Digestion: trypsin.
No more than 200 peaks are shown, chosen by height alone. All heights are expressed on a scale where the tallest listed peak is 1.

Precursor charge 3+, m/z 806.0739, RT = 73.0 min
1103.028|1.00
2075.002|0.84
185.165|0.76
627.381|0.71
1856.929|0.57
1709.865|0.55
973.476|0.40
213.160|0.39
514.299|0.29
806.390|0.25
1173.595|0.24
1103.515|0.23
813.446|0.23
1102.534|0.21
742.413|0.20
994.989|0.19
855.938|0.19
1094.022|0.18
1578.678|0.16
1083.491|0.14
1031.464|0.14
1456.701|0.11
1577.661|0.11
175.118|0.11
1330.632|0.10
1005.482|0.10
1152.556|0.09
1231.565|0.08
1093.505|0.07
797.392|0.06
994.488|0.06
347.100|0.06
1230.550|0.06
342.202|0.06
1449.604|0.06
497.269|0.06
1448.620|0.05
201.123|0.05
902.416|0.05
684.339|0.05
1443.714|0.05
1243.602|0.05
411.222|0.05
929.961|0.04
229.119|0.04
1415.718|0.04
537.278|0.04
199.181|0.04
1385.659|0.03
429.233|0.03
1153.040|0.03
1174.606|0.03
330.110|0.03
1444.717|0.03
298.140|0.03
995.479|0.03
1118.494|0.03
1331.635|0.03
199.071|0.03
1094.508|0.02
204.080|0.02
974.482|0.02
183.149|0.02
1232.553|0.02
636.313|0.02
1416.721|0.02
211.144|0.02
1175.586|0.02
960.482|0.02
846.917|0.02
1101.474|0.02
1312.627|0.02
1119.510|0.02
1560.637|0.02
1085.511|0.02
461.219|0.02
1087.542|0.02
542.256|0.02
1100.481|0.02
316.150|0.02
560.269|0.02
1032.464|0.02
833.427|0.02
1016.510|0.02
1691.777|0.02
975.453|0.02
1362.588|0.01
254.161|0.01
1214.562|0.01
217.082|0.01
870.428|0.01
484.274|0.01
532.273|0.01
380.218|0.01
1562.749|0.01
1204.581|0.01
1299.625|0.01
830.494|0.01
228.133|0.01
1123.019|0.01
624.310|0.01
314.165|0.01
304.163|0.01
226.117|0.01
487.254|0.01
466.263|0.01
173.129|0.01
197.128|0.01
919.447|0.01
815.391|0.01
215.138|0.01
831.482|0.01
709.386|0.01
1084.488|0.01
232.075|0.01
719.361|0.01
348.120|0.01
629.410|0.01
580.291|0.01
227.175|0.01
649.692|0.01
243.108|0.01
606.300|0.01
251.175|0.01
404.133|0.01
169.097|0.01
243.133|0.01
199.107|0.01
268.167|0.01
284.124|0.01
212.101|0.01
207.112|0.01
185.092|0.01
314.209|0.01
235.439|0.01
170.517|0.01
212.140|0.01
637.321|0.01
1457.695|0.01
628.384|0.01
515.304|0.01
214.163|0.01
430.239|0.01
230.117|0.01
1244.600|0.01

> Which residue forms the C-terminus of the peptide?
Arginine [R].

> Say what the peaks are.
2075.002 -> y18, 185.165 -> a2, 627.381 -> y5, 1856.929 -> y16, 1709.865 -> y15, 973.476 -> y8, 213.160 -> b2, 514.299 -> y4, 1173.595 -> y10, 813.446 -> y7, 1102.534 -> y19(2+), 742.413 -> y6, 1094.022 -> y19-NH3(2+), 1456.701 -> y13, 175.118 -> y1, 1330.632 -> b12, 1093.505 -> y19-H2O(2+), 994.488 -> y17(2+), 347.100 -> internal C[+57.0215]AD, 342.202 -> b3, 497.269 -> y4-NH3, 201.123 -> internal SI, 1443.714 -> b13, 1243.602 -> b11, 411.222 -> b4-H2O, 229.119 -> internal VE, 537.278 -> internal PRPAD, 429.233 -> b4, 1174.606 -> y10+i, 330.110 -> internal ESM-H2O, 1444.717 -> b13+i, 298.140 -> internal VES-H2O, 1331.635 -> b12+i, 199.071 -> internal ES-H2O, 204.080 -> internal C[+57.0215]A-CO, 974.482 -> y8+i, 183.149 -> internal LP-CO, 211.144 -> internal LP, 960.482 -> b8, 846.917 -> y15-NH3(2+), 1312.627 -> b12-H2O, 542.256 -> b5-H2O, 316.150 -> internal VES, 560.269 -> b5, 254.161 -> internal PR, 217.082 -> internal ES, 532.273 -> internal MFPR, 624.310 -> internal PRPADS, 304.163 -> y2, 173.129 -> internal SI-CO, 215.138 -> internal LE-CO, 232.075 -> internal C[+57.0215]A, 348.120 -> internal ESM, 169.097 -> internal PA, 243.133 -> internal LE, 284.124 -> internal PAD, 314.209 -> a3, 1457.695 -> y13+i, 628.384 -> y5+i, 515.304 -> y4+i, 214.163 -> b2+i, 430.239 -> b4+i, 1244.600 -> b11+i

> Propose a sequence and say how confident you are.
LVESMFPRPADSIC[+57.0215]ADLPLER
Certainty: high

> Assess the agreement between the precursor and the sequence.
The calculated m/z is 806.0715, so the error is +3.0 ppm.

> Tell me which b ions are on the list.
b2, b3, b4, b5, b8, b11, b12 and b13.

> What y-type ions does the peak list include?
y1, y2, y4, y5, y6, y7, y8, y10, y13, y15, y16, y17, y18 and y19.